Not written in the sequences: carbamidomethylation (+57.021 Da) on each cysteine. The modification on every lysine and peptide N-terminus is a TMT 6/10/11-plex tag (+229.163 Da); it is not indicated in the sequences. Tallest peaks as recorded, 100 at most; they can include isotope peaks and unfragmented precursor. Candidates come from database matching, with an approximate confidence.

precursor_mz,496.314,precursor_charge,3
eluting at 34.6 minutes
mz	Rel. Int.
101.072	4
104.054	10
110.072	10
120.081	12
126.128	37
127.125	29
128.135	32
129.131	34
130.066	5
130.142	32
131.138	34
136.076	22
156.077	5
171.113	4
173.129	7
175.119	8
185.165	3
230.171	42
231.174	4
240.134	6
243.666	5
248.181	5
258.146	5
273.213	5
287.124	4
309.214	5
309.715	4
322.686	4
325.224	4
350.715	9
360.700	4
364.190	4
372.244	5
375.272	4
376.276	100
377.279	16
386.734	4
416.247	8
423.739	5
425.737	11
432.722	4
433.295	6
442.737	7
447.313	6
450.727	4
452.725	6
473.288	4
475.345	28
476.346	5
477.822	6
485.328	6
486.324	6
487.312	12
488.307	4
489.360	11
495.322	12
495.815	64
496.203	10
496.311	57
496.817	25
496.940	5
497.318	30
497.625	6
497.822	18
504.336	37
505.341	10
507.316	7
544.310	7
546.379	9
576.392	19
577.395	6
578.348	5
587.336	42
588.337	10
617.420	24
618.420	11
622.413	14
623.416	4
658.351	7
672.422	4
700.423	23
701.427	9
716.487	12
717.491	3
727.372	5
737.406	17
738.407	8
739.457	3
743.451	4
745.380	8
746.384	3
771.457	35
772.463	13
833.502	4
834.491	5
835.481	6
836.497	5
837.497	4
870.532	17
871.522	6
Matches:
  VSGNLAVIQK, probability 0.99
Mods: only the fixed ones | Calculated monoisotopic mass: 1485.9285 Da | Cleavages seen: 7 of 9 | Protein match: Rho GTPase-activating protein 12 (Arhgap12, Q8C0D4) | Measured neutral mass: 1485.920 Da
Interpreted peaks: 101.072 (imm. Q), 126.128 (reporter), 127.125 (reporter), 128.135 (reporter), 129.131 (reporter), 130.142 (reporter), 131.138 (reporter), 230.171 (tag ion), 231.174 (tag ion M+1), 309.214 (y3++), 309.715 (y3++ M+1), 376.276 (y1+), 377.279 (y1+ M+1), 473.288 (b3+), 486.324 (y2-H2O+), 487.312 (y2-NH3+), 504.336 (y2+), 505.341 (y2+ M+1), 587.336 (b4+), 588.337 (b4+ M+1), 617.420 (y3+), 618.420 (y3+ M+1), 672.422 (a5+), 700.423 (b5+), 701.427 (b5+ M+1), 716.487 (y4+), 717.491 (y4+ M+1), 771.457 (b6+), 772.463 (b6+ M+1), 870.532 (b7+)

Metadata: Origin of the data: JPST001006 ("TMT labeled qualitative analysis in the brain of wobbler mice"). Sample from Mus musculus. Brain proteins digested, TMT-labelled, pooled, high-pH reversed-phase fractionated; LC-MS/MS on Q Exactive. Experimental condition: material: brain; tmt mix: wobbler and wild type; fraction: 5. The proteins were cleaved with trypsin. MS instrument: Q Exactive.